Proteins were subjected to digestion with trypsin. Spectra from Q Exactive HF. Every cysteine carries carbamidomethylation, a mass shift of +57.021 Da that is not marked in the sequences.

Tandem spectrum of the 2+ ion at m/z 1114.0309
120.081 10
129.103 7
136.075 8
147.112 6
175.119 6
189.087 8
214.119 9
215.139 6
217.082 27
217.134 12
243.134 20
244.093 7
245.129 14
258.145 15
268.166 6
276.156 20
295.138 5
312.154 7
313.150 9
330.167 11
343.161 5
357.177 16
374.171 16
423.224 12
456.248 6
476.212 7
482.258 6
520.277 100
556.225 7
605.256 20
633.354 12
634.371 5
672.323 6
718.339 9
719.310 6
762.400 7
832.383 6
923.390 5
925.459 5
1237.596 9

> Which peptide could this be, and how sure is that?
SELENVGFNPSQYEIPFEK - very strong

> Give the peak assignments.
520.28 y(4)
217.08 b(2)
276.16 y(2)
605.26 int PSQYE
243.13 int EL
374.17 int PFE
357.18 int LEN
258.15 y(2)-18
245.13 int PF
633.35 y(5)
217.13 int PF-28
423.22 y(3)
330.17 b(3)
120.08 immonium F
313.15 int PSQ
1237.60 y(10)
214.12 int NV
718.34 int PSQYEI
189.09 a(2)
136.08 immonium Y
312.15 b(3)-18
556.23 b(5)-17
129.10 y(1)-18
244.09 int EN
476.21 int PSQY
762.40 y(6)
672.32 b(6)
147.11 y(1)
215.14 int EL-28
456.25 int LENV
925.46 y(7)
343.16 int ENV
295.14 int PSQ-18

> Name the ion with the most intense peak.
m/z 520.277 is labelled y(4), which refers to the last 4 residues (PFEK), charge 1+.

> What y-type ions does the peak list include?
y1, y2, y3, y4, y5, y6, y7 and y10.

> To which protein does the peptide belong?
ABC transporter. substrate-binding protein (PMI2947, B4EZP9, Proteus mirabilis), residues 501 to 519.